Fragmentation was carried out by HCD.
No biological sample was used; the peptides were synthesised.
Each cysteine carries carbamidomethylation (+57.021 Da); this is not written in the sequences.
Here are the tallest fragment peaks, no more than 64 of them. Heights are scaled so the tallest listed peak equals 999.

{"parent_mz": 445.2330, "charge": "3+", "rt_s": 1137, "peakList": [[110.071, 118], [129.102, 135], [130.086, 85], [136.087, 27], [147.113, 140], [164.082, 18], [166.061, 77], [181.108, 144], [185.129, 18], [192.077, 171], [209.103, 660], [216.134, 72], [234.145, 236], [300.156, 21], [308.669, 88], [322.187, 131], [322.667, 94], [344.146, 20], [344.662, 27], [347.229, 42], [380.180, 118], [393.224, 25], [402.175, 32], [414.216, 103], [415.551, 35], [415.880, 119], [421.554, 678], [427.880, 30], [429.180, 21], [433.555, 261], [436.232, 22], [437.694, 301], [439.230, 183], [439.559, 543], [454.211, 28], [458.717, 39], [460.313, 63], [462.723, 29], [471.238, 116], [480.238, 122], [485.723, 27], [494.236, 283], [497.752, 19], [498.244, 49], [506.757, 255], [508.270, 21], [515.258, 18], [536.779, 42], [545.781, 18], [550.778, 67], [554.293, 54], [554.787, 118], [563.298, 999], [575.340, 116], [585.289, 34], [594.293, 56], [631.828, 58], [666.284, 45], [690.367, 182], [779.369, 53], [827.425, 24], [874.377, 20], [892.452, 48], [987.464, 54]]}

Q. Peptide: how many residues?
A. A total of 12 residues.

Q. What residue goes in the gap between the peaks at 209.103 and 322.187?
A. Observed 113.084, residue mass 113.084, matched to leucine or isoleucine (L/I).

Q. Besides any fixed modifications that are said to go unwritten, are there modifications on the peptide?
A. No modifications to list.

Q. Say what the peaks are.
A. 147.113 (y1) | 234.145 (y2) | 347.229 (y3) | 460.313 (y4) | 575.340 (y5) | 690.367 (y6) | 827.425 (y7) | 414.216 (y7^2) | 471.238 (y8^2) | 506.757 (y9^2) | 563.298 (y10^2) | 631.828 (y11^2) | 421.554 (y11^3) | 209.103 (b2) | 322.187 (b3) | 393.224 (b4) | 322.667 (b6^2) | 380.180 (b7^2) | 874.377 (b8) | 437.694 (b8^2) | 987.464 (b9) | 494.236 (b9^2) | 550.778 (b10^2) | 594.293 (b11^2) | 129.102 (y1-H2O) | 130.086 (y1-NH3) | 216.134 (y2-H2O) | 462.723 (y8-NH3^2) | 497.752 (y9-H2O^2) | 498.244 (y9-NH3^2) | 554.293 (y10-H2O^2) | 554.787 (y10-NH3^2) | 429.180 (b8-NH3^2) | 485.723 (b9-NH3^2) | 585.289 (b11-H2O^2) | 181.108 (a2) | 439.230 (precursor-H2O^3) | 439.559 (precursor-NH3^3) | 185.129 (LA internal) | 344.146 (DDL internal) | 436.232 (HLAN internal) | 110.071 (Imm-H)

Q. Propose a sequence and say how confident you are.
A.
1. AHLANHDDLISK: 0.99